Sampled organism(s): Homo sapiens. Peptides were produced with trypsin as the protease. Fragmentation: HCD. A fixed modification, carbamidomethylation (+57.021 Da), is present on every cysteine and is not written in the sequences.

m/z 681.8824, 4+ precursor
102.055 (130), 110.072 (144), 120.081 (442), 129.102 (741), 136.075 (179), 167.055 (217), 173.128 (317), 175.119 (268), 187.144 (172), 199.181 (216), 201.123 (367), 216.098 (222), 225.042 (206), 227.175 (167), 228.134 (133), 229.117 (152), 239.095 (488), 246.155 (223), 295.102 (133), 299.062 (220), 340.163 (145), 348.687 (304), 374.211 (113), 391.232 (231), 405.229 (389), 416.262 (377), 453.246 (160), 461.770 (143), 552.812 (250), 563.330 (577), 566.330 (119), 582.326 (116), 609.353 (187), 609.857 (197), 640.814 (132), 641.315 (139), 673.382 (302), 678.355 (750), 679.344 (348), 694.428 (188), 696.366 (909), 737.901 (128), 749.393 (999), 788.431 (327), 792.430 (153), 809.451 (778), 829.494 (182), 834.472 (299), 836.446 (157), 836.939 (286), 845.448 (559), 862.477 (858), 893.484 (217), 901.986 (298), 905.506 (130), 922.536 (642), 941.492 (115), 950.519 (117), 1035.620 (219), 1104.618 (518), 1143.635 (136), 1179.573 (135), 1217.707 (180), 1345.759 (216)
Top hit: DLKPQNLLIN[Deamidated]ERGELKLADFGLAR, 95%; or DLKPQNLLINER[Deamidated]GELKLADFGLAR, 5%
Same sequence; the site is what is uncertain.
Monoisotopic mass: 2723.4970 Da
Explained intensity: 63%
Stretches of unproven order: D1-L2, K3-Q5, N10-K16, G21-L22
Ions assigned (best match): imm. E = 102.055 | imm. F = 120.081 | y(1) = 175.119 | internal-LL-CO = 199.181 | a(2) = 201.123 | internal-LL = 227.175 | internal-NL = 228.134 | b(2) = 229.117 | y(2) = 246.155 | internal-PQN = 340.163 | b(6)++ = 348.687 | b(7)++ = 405.229 | y(4) = 416.262 | internal-PQNL = 453.246 | b(8)++ = 461.770 | y(5) = 563.330 | internal-PQNLL = 566.330 | b(5) = 582.326 | y(6) = 678.355 | b(6)-NH3 = 679.344 | b(6) = 696.366 | b(13)-H2O++ = 737.901 | y(7) = 749.393 | b(7)-NH3 = 792.430 | b(7) = 809.451 | y(15)-H2O++ = 836.446 | y(15)-NH3++ = 836.939 | y(15)++ = 845.448 | y(8) = 862.477 | y(16)-NH3++ = 893.484 | y(16)++ = 901.986 | b(8)-NH3 = 905.506 | b(8) = 922.536 | b(9) = 1035.620